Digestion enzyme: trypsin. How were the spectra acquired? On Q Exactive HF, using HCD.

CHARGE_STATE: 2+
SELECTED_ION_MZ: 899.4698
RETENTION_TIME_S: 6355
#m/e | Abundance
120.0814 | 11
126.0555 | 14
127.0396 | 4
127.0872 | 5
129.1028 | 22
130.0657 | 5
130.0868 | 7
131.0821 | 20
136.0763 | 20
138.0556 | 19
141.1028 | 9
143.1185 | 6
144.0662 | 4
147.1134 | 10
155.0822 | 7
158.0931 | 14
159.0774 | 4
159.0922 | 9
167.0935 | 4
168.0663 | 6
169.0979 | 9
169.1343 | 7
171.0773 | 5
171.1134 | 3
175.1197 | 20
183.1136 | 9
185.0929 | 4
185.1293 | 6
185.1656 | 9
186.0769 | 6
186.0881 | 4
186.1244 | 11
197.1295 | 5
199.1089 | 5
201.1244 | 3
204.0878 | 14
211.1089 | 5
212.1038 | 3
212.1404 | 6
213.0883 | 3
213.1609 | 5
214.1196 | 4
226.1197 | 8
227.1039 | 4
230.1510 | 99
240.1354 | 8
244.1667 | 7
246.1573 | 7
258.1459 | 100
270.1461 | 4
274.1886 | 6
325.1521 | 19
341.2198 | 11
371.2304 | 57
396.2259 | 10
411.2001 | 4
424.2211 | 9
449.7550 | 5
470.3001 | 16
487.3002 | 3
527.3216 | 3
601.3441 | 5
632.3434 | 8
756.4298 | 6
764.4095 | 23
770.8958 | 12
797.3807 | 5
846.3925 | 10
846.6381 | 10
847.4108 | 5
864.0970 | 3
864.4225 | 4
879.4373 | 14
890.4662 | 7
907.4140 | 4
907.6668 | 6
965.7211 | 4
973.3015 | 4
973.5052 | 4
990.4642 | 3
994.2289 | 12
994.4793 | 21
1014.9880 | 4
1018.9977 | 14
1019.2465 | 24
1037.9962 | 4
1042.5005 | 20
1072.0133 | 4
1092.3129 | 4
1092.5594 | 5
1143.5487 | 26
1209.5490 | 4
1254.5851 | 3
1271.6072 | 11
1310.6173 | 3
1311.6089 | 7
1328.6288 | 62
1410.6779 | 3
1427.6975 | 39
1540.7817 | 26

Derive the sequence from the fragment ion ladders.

The uncharged mass of the precursor at m/z 899.4698 (2+) is 1796.925 Da.

Beginning at water plus a proton (19.018), read the y ions from the C-terminus:
y1 175.1197: +156.1019 = R
y2 274.1886: +99.0689 = V
y4 487.3002: +213.1116 = a gap that could be G + R, or N + V
y5 601.3441: +114.0439 = N
y6 764.4095: +163.0654 = Y
y7 879.4373: +115.0278 = D
y8 1042.5005: +163.0632 = Y
y9 1143.5487: +101.0482 = T
y10 1271.6072: +128.0585 = Q
y11 1328.6288: +57.0216 = G
y12 1427.6975: +99.0687 = V
y13 1540.7817: +113.0842 = L/I
Remainder from the last y ion to MH+: 257.15 = a gap that could be E + K, or R + T

Starting from a proton (1.007), the b series reads from the N-terminus:
b1 159.0774: +158.0701 = T with the terminal +57.02
b2 258.1459: +99.0685 = V
b3 371.2304: +113.0845 = L/I
b4 470.3001: +99.0697 = V
b5 527.3216: +57.0215 = G
b7 756.4298: +229.1082 = a gap that could be Q + T

These steps get as far as (cam)-TVLVGQTYDYN<gap 213.1116>VR, leaving the gaps open. Leu and Ile weigh the same, so both are written L.

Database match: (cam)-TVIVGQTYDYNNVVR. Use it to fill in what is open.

The gap of 213.1116 is NV, calculated 213.111.
Whole peptide: calculated 1796.906 Da, measured 1796.925.

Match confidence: 85%
Ion assignments:
y1 +R 175.1197
y2 +V 274.1886
y4 +NV 487.3002
y5 +N 601.3441
y6 +Y 764.4095
y7 +D 879.4373
y8 +Y 1042.5005
y9 +T 1143.5487
y10 +Q 1271.6072
y11 +G 1328.6288
y12 +V 1427.6975
y13 +I 1540.7817
y13²⁺ 770.8958
b1 +(cam)-T 159.0774
b2 +V 258.1459
b3 +I 371.2304
b4 +V 470.3001
b5 +G 527.3216
b7 +QT 756.4298
y1-NH3 158.0931
y10-NH3 1254.5851
y11-H2O 1310.6173
y12-NH3 1410.6779
b2-H2O 240.1354
a1 131.0821
a2 230.1510
parent-H2O²⁺ 890.4662
int(VI-CO) 185.1656
int(GQ) 186.0881
int(NV-CO) 186.1244
int(VI) 213.1609
int(NV) 214.1196
Y immonium 136.0763